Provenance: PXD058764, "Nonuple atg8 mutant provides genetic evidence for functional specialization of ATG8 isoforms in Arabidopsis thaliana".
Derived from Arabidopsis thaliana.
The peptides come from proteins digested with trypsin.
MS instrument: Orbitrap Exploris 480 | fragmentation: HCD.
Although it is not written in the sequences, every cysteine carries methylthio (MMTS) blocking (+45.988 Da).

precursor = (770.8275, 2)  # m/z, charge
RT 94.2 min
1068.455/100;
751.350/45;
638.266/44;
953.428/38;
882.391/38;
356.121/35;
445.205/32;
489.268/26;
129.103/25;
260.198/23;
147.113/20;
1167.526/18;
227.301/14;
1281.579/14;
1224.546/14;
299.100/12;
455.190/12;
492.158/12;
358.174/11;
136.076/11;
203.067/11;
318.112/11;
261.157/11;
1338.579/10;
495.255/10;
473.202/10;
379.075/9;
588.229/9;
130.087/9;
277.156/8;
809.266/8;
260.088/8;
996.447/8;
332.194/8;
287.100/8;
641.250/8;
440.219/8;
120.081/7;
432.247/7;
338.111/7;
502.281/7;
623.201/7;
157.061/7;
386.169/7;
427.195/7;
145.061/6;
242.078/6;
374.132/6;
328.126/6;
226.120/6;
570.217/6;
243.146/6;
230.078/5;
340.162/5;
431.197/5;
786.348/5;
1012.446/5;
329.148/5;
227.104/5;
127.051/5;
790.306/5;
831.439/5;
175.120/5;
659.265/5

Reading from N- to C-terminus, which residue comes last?
Lysine, i.e. K.

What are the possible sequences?
SN[Deamidated]GGGVDAMLCGGDIK
Est. probability: 98%
Also possible: none

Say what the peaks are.
129.103 [y1-H2O], 130.087 [y1-NH3], 147.113 [y1], 203.067 [b2], 230.078 [int. N[Deamidated]GG], 242.078 [b3-H2O], 260.088 [b3], 260.198 [y2], 287.100 [int. N[Deamidated]GGG], 299.100 [b4-H2O], 318.112 [int. DAM], 329.148 [int. GGVD], 356.121 [b5-H2O], 374.132 [b5], 379.075 [int. CGGD], 431.197 [int. DAML], 432.247 [y4], 445.205 [a6], 455.190 [b6-H2O], 473.202 [b6], 489.268 [y5], 570.217 [b7-H2O], 588.229 [b7], 638.266 [y6], 641.250 [b8-H2O], 659.265 [b8], 751.350 [y7], 790.306 [b9], 882.391 [y8], 953.428 [y9], 1068.455 [y10], 1167.526 [y11], 1224.546 [y12], 1338.579 [y14]

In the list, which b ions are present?
b2, b3, b5, b6, b7, b8 and b9.

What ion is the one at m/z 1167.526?
The peak at m/z 1167.526 belongs to y11, i.e. the last 11 residues (VDAMLCGGDIK), charge 1+.

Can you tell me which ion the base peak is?
m/z 1068.455 is identified as y10, representing the last 10 residues (DAMLCGGDIK), charge 1+.